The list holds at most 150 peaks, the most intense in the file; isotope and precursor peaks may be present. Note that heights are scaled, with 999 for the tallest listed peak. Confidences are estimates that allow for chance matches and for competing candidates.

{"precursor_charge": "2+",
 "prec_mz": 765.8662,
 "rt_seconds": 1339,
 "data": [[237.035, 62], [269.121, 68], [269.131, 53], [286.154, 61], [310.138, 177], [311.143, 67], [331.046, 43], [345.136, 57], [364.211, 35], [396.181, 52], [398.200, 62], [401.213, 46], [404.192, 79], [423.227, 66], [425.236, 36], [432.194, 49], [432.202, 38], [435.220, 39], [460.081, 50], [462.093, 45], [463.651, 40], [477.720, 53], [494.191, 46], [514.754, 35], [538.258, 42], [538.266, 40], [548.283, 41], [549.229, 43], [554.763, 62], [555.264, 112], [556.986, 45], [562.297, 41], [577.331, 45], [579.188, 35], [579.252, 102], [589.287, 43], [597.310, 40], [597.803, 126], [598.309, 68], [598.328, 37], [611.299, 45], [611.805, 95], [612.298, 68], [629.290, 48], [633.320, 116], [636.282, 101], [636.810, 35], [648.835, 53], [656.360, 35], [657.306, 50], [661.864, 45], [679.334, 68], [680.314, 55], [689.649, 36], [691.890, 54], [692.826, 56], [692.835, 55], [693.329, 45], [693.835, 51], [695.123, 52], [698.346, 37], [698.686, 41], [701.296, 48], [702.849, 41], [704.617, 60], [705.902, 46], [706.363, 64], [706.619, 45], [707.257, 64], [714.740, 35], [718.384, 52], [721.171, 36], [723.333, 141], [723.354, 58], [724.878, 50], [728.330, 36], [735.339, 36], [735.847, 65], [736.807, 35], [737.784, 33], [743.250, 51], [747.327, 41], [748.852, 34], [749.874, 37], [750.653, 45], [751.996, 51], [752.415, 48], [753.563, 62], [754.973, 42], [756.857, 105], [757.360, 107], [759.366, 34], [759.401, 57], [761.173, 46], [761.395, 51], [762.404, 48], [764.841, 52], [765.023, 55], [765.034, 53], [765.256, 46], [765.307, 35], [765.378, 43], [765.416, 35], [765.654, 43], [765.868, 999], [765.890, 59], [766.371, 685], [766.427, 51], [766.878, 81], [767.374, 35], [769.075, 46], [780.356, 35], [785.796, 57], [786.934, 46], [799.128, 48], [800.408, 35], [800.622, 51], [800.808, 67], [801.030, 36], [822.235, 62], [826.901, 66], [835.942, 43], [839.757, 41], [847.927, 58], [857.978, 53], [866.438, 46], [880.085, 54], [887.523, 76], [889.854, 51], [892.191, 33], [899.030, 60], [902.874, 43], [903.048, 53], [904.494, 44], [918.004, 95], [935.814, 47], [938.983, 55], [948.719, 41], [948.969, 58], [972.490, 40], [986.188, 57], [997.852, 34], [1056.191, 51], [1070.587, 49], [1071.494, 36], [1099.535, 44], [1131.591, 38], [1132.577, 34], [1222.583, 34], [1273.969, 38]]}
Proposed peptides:
1) PGNYFTKGGADLYQ (confident)
Formula: C70H99N17O22
Calculated mass: 1529.7151 Da
Precursor error: +1.8 ppm
Bond coverage: 9 of 13
Taxon: Mus musculus
Measured neutral mass: 1529.718 Da
Peak assignments: 765.868 [p++], 766.371 [p++ isotope], 310.138 [y2], 723.333 [y7], 757.360 [p-NH3++], 756.857 [p-H2O++], 579.252 [b5], 766.878 [p++ 2nd isotope], 404.192 [a4], 269.121 [b3], 311.143 [y2 isotope], 423.227 [y3], 554.763 [b11++], 692.826 [b13++], 680.314 [b6], 693.835 [b13++ 2nd isotope], 432.194 [b4], 611.299 [b12++], 693.329 [b13++ isotope], 1099.535 [y10], 538.258 [y4], 767.374 [p++ 3rd isotope]

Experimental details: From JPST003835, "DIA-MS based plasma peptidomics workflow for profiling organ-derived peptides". The origin of the sample is Mus musculus. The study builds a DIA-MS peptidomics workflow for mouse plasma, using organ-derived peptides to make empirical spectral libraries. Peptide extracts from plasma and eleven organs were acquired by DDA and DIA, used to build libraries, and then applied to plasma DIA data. Sample conditions: material: muscle; extract: endogenous peptide extract. No protease was added before measurement. The instrument in this experiment was timsTOF HT.